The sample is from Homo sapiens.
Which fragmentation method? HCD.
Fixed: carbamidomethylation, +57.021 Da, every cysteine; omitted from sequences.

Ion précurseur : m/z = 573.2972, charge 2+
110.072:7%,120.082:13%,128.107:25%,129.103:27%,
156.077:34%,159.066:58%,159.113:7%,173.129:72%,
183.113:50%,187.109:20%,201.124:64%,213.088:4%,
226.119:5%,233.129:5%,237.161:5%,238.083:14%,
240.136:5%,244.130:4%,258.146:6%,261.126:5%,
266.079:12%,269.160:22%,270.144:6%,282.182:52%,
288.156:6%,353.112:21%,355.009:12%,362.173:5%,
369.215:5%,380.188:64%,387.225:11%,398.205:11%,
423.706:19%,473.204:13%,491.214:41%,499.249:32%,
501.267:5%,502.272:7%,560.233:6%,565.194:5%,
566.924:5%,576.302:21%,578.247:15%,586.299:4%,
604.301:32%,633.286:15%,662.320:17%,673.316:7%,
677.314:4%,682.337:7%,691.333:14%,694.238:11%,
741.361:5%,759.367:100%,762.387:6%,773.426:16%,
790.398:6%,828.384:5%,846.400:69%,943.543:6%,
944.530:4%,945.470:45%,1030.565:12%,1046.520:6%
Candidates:
1. VTVSPYTEIH (0.99)
Modifications: none | Elemental formula: C52H80N12O17 | Monoisotopic mass: 1144.5764 Da | Matched intensity: 67% | Backbone bonds with an ion: 9 of 9 | Precursor neutral mass: 1144.580 Da | Order not shown by the fragments: none
Assignments:
mz,ion
110.072,H immonium
156.077,y1+
159.113,internal VS-CO
173.129,a2+
183.113,b2-H2O+
187.109,internal VS
201.124,b2+
233.129,internal PY-CO
261.126,internal PY
269.160,y2+
270.144,internal TVS-H2O
282.182,b3-H2O+
288.156,internal TVS
362.173,internal PYT
369.215,b4-H2O+
380.188,y6++
387.225,b4+
398.205,y3+
423.706,y7++
491.214,internal PYTE
499.249,y4+
604.301,internal PYTEI
662.320,y5+
741.361,y6-H2O+
759.367,y6+
828.384,y7-H2O+
846.400,y7+
945.470,y8+
1046.520,y9+